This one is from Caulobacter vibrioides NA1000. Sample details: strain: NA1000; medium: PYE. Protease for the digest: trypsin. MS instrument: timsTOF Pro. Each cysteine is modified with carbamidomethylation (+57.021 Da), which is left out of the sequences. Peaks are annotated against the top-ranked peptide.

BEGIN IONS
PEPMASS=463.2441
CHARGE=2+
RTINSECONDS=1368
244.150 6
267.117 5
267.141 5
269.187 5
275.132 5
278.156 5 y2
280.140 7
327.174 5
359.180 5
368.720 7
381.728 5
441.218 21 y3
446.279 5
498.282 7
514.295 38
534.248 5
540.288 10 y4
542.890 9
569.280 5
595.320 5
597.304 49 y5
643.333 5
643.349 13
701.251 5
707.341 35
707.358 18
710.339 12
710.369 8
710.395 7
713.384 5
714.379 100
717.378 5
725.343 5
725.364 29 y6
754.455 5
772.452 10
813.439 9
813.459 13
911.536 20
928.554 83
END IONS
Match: SIQGVYMK 0.99
Modified residues: none | Molecular formula: C41H68N10O12S | Precursor error: -0.3 ppm | Explained intensity: 19% | Backbone bonds with an ion: 5 of 7 | Taxon: Caulobacter vibrioides | Neutral mass: 924.474 Da | Order not fixed by the main ion series: S1-I2, M7-K8